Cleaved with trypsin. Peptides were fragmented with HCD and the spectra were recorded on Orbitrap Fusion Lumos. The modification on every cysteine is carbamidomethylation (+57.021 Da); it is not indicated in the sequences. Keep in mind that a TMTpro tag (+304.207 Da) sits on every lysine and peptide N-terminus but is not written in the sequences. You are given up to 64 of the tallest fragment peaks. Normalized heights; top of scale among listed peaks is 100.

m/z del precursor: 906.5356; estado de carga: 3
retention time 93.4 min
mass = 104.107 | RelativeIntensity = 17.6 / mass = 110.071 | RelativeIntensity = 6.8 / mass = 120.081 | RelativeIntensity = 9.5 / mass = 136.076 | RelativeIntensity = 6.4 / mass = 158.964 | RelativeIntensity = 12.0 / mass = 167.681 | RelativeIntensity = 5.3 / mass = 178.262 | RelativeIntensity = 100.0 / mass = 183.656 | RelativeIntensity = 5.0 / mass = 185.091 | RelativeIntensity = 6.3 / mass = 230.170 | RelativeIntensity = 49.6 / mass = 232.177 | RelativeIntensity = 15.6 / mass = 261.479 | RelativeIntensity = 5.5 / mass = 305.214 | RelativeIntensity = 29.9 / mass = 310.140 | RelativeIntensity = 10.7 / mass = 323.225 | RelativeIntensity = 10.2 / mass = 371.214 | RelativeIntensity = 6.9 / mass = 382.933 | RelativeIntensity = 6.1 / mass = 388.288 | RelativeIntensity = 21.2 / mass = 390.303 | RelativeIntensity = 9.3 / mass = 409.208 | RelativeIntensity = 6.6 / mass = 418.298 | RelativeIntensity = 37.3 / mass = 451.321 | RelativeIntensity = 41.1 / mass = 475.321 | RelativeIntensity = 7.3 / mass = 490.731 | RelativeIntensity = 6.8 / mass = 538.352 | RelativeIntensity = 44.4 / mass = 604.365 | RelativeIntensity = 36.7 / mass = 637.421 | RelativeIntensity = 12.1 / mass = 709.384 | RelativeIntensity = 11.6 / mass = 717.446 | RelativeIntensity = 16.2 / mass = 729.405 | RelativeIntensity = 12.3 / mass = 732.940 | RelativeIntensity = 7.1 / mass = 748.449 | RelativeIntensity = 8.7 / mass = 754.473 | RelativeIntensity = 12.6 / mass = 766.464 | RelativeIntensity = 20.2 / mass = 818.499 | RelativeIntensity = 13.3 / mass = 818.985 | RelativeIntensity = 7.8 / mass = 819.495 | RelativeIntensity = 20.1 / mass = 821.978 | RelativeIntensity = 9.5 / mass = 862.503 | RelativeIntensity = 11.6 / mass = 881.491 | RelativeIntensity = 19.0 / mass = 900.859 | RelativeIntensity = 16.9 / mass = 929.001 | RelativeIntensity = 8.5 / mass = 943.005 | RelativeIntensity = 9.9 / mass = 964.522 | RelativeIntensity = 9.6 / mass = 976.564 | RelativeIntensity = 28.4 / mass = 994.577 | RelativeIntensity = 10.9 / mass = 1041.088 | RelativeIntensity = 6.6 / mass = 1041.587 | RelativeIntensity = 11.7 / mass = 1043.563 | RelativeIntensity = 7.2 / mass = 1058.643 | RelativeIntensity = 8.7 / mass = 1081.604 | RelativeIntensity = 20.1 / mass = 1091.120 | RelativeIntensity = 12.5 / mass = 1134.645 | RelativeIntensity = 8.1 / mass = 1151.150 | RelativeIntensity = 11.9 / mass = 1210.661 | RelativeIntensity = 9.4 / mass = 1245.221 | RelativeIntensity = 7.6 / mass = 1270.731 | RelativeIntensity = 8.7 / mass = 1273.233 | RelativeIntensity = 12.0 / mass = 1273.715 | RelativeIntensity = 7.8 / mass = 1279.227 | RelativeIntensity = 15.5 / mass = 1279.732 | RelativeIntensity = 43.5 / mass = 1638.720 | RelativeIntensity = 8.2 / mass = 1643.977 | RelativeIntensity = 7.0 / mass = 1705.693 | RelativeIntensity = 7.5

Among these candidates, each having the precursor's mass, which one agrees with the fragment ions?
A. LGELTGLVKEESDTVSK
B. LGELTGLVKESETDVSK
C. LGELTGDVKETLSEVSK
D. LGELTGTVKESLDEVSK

D fits best. Match counts for b and y ions: 9 for A, 9 for B, 11 for C and 19 for D.

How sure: very high, 99%
Interpreted peaks: {"305.21": "whole tag", "390.30": "a1", "418.30": "b1", "451.32": "y1", "475.32": "b2", "538.35": "y2", "604.37": "b3", "637.42": "y3", "717.45": "b4", "748.45": "y4-H2O", "754.47": "b9++", "766.46": "y4", "818.50": "b5", "818.99": "b10++", "821.98": "y9++", "862.50": "b11++", "881.49": "y5", "900.86": "parent-NH3+++", "976.56": "b7", "994.58": "y6", "1041.09": "b14++", "1041.59": "b14++ isotope", "1081.60": "y7", "1210.66": "y8"}